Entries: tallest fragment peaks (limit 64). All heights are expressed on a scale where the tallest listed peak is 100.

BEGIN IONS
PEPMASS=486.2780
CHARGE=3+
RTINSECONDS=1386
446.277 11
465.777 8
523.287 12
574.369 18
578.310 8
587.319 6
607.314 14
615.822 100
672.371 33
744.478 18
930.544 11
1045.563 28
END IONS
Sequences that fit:
1. IIGQDE[Carbamidomethyl]AVKAISR | 85%
Modifications: carbamidomethylation on E6
Calculated mass: 1455.8045 Da
Precursor mass error: +5.2 ppm
Residues whose order the peaks leave open: A7-V8, A10-R13
Assignments: 446.277 y4; 465.777 y8^2; 523.287 y9^2; 574.369 y5; 578.310 y10-H2O^2; 587.319 y10^2; 607.314 y11-NH3^2; 615.822 y11^2; 672.371 y12^2; 744.478 y7; 930.544 y8; 1045.563 y9

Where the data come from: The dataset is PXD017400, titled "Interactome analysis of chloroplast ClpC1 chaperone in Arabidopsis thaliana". Derived from Arabidopsis thaliana. The digesting enzyme was trypsin. Acquired on Q Exactive.